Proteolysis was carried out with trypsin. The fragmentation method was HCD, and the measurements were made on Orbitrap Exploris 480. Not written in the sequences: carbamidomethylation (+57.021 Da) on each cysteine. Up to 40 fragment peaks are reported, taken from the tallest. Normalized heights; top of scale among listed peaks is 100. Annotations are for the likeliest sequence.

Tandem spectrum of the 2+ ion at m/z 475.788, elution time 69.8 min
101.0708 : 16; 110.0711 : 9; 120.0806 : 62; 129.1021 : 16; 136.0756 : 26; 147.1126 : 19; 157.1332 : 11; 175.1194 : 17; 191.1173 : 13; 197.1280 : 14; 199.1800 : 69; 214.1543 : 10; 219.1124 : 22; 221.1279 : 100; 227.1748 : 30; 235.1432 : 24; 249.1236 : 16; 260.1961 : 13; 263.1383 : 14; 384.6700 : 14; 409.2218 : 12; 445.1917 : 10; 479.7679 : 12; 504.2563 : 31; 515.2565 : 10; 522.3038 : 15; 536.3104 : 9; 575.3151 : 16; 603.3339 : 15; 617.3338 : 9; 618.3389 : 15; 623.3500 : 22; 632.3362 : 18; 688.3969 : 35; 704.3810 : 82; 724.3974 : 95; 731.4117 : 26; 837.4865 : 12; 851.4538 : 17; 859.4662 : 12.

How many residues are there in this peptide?
Its length is 8 residues.

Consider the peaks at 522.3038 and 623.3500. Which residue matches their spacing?
Subtraction gives 101.0462, which matches the residue mass of threonine (T) (101.0477).

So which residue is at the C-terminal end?
Arginine (R).

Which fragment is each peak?
175.12 (y1), 409.22 (y3), 522.30 (y4), 623.35 (y5), 724.40 (y6), 837.49 (y7), 227.17 (b2), 199.18 (a2), 136.08 (Y immonium)

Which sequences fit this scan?
LLTTIAYR, 99%

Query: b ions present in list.
b2.

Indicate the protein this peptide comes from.
Glycerol kinase (GUK36_42115, A0A6P0DU25, Rhizobium leguminosarum), residues 20 to 27 (other genes whose proteins hold it: 2).

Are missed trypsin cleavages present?
No site was missed.